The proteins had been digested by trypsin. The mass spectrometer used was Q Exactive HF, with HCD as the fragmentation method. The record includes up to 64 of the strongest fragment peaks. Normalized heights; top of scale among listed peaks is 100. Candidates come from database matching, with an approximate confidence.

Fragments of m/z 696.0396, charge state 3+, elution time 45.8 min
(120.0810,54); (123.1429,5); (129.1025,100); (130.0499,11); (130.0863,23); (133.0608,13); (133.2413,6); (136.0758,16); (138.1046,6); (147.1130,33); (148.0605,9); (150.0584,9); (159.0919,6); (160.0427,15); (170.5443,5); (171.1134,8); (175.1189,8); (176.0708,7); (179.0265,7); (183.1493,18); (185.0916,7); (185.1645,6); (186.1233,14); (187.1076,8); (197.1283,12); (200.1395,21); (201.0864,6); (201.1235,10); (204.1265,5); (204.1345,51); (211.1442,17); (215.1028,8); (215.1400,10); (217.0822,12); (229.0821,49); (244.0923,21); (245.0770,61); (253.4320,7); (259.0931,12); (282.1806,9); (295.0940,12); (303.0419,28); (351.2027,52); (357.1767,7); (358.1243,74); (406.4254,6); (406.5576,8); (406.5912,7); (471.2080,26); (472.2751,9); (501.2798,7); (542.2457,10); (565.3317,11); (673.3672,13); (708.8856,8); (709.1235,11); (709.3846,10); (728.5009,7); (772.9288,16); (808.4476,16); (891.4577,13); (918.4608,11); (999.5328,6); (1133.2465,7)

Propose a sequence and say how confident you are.
[Acetyl]-ADEIAKAQVARPGGDTIFGK (confident, 99%)

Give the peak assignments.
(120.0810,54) imm. F; (123.1429,5) none; (129.1025,100) y1-H2O+; (130.0499,11) none; (130.0863,23) y1-NH3+; (133.0608,13) none; (133.2413,6) none; (136.0758,16) none; (138.1046,6) none; (147.1130,33) y1+; (148.0605,9) none; (150.0584,9) none; (159.0919,6) none; (160.0427,15) none; (170.5443,5) none; (171.1134,8) VA internal; (175.1189,8) none; (176.0708,7) none; (179.0265,7) none; (183.1493,18) none; (185.0916,7) none; (185.1645,6) none; (186.1233,14) y2-H2O+; (187.1076,8) y2-NH3+; (197.1283,12) TI-H2O internal; (200.1395,21) AK internal; (201.0864,6) a2+; (201.1235,10) none; (204.1265,5) none; (204.1345,51) y2+; (211.1442,17) none; (215.1028,8) none; (215.1400,10) TI internal; (217.0822,12) DT internal; (229.0821,49) b2+; (244.0923,21) none; (245.0770,61) DE internal; (253.4320,7) none; (259.0931,12) none; (282.1806,9) none; (295.0940,12) none; (303.0419,28) none; (351.2027,52) y3+; (357.1767,7) none; (358.1243,74) b3+; (406.4254,6) none; (406.5576,8) none; (406.5912,7) none; (471.2080,26) b4+; (472.2751,9) none; (501.2798,7) none; (542.2457,10) b5+; (565.3317,11) y5+; (673.3672,13) y13++; (708.8856,8) y14++; (709.1235,11) none; (709.3846,10) y14++ isotope; (728.5009,7) none; (772.9288,16) y15++; (808.4476,16) y16++; (891.4577,13) y9+; (918.4608,11) none; (999.5328,6) none; (1133.2465,7) none

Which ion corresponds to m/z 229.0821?
m/z 229.0821 is b2+: the first 2 residues (AD), charge 1+.

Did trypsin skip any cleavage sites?
After K6; 1 in total.

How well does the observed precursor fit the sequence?
Theoretical m/z = 696.0358, thus error = +5.5 ppm.